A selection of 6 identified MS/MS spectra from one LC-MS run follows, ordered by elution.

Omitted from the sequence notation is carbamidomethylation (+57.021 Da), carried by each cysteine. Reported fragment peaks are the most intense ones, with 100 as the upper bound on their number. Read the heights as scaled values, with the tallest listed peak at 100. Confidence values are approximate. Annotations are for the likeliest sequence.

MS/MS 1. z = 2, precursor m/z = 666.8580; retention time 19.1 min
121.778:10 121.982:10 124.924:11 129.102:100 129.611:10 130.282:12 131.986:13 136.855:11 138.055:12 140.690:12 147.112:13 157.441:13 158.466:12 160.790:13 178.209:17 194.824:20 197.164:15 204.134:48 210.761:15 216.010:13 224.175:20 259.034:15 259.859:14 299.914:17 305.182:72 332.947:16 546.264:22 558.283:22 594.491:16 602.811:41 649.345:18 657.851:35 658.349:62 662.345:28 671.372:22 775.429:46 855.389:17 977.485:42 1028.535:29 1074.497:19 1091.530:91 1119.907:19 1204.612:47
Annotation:
y_1: 147.112
y_2: 204.134
y_3: 305.182
y_6: 662.345
y_7: 775.429
y_9: 977.485
y_10: 1091.530
y_10++: 546.264
y_11: 1204.612
y_11++: 602.811
b_5: 558.283
b_6: 671.372
b_9: 1028.535
y_1-H2O: 129.102
y_10-NH3: 1074.497
b_2-H2O: 224.175
parent-H2O++: 657.851
parent-NH3++: 658.349
Proposed sequence: KLNSDIKNDTGK (prob. 99%)
Bonds covered: 8 of 11
Species: Flavobacterium johnsoniae
Residues whose order the peaks leave open: S4-D5, K7-D9

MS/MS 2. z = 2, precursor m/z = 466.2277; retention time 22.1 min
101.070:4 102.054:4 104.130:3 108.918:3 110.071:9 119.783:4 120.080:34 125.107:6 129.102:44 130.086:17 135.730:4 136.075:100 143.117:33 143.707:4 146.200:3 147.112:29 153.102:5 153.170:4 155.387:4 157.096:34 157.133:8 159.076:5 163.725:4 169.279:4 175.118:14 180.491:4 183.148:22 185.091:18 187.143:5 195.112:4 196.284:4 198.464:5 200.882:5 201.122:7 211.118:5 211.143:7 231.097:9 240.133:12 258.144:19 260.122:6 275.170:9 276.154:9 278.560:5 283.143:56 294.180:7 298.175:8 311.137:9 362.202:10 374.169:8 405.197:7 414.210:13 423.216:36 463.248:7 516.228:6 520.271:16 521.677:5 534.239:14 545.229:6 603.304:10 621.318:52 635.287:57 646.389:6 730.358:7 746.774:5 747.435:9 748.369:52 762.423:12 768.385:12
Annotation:
y_1: 147.112
y_2: 275.170
y_3: 362.202
y_4: 463.248
y_5: 520.271
y_6: 621.318
y_7: 768.385
b_2: 311.137
y_1-H2O: 129.102
y_1-NH3: 130.086
y_2-NH3: 258.144
y_6-H2O: 603.304
a_2: 283.143
TGT internal: 260.122
imm. Q: 101.070
imm. F: 120.080
imm. Y: 136.075
Proposed sequence: YFTGTSQK (prob. 99%)
Bonds covered: 7 of 7
Species: Flavobacterium johnsoniae
Residues whose order the peaks leave open: none
Probably mixed in: SPLTEEEK (2+, m/z 466.73): b_2 185.091, y_2 276.154, b_3 298.175, y_3 405.197, y_4 534.239, y_5 635.287, y_6 748.369

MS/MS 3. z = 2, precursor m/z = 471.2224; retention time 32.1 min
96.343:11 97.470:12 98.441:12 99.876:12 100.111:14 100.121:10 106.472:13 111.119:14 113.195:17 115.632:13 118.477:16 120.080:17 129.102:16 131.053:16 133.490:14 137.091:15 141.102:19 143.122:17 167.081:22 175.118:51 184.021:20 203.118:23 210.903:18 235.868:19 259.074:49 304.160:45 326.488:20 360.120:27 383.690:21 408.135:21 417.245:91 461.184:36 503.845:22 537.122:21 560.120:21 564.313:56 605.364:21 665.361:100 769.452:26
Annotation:
y_1: 175.118
y_2: 304.160
y_3: 417.245
y_4: 564.313
y_5: 665.361
b_2-H2O: 259.074
b_3-H2O: 360.120
imm. F: 120.080
Proposed sequence: EM[+15.9949]TFIER (prob. 99%)
Bonds covered: 5 of 6
Species: Flavobacterium johnsoniae
Residues whose order the peaks leave open: E1-M2

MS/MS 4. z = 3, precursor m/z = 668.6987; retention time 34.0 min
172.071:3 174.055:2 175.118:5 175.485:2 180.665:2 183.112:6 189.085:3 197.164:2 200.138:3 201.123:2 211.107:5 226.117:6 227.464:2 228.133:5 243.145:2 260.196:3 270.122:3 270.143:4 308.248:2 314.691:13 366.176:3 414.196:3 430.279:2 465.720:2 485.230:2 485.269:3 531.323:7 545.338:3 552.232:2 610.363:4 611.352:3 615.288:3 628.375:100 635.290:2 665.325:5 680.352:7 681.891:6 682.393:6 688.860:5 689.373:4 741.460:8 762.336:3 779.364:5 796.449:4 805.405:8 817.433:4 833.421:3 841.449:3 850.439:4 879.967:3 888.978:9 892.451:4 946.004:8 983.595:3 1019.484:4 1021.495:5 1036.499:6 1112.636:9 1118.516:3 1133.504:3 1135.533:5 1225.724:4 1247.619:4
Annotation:
y_1: 175.118
y_4: 430.279
y_5: 531.323
y_6: 628.375
y_6++: 314.691
y_7: 741.460
y_9: 983.595
y_10: 1112.636
y_11: 1225.724
y_12++: 681.891
y_16++: 888.978
y_17++: 946.004
b_2: 228.133
b_4: 414.196
b_7: 779.364
b_8: 892.451
b_9: 1021.495
b_10: 1135.533
b_12++: 688.860
b_16++: 879.967
y_6-H2O: 610.363
y_6-NH3: 611.352
b_2-NH3: 211.107
b_7-NH3: 762.336
b_10-NH3: 1118.516
b_12-NH3++: 680.352
a_2: 200.138
NG internal: 172.071
NK internal: 243.145
PTA internal: 270.143
IDH internal: 366.176
IENK internal: 485.269
y_12++ isotope: 682.393
Proposed sequence: LNGEIDHIENKIPTAIAR (prob. 99%)
Bonds covered: 14 of 17
Species: Flavobacterium johnsoniae
Residues whose order the peaks leave open: G3-E4, I5-D6, A15-I16

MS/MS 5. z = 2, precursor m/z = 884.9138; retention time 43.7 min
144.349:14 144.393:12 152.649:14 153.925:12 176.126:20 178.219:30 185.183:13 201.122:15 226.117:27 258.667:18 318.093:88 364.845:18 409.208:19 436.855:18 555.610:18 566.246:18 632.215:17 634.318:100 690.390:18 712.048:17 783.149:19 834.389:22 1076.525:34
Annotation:
y_3: 409.208
y_5: 634.318
y_9: 1076.525
b_3: 318.093
PQ internal: 226.117
Proposed sequence: SDDIYVLEAEPQFDK (prob. 90%)
Bonds covered: 4 of 14
Species: Flavobacterium johnsoniae
Residues whose order the peaks leave open: S1-D3, I4-V6, L7-E10, P11-Q12, F13-K15

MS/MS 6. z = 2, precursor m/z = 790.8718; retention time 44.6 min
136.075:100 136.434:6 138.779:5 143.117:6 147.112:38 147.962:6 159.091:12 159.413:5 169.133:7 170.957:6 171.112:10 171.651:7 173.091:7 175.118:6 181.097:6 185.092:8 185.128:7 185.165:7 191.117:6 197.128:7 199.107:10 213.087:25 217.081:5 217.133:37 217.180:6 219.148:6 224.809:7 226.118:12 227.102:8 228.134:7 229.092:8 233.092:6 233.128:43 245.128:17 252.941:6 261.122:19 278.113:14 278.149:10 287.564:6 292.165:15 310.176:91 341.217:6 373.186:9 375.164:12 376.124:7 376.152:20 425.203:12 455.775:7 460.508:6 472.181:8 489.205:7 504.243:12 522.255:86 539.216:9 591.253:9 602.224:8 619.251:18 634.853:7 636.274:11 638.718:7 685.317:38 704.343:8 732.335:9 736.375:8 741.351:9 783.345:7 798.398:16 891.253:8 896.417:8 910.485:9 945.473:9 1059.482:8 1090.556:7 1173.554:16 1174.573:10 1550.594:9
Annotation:
y_1: 147.112
y_2: 310.176
y_3: 425.203
y_4: 522.255
y_5: 685.317
y_6: 798.398
y_7: 945.473
y_9: 1173.554
b_2: 245.128
b_5: 636.274
b_6: 783.345
b_7: 896.417
b_8: 1059.482
y_2-H2O: 292.165
y_4-H2O: 504.243
b_5-NH3: 619.251
a_2: 217.133
PD-CO internal: 185.092
PD internal: 213.087
NN internal: 229.092
PY-CO internal: 233.128
PY internal: 261.122
YN internal: 278.113
PYN internal: 375.164
YPD internal: 376.152
PYNN internal: 489.205
YPDY internal: 539.216
imm. Y: 136.075
Proposed sequence: FPYNNFLYPDYK (prob. 99%)
Bonds covered: 9 of 11
Species: Flavobacterium johnsoniae
Residues whose order the peaks leave open: F1-P2

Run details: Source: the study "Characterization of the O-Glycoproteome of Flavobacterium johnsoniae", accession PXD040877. Biological source: Flavobacterium johnsoniae UW101. Recorded for this sample: strain: UW101; extract: SDS-PAGE gel bands, trypsin digest. The protease here was trypsin. The instrument in this experiment was Orbitrap Fusion Lumos.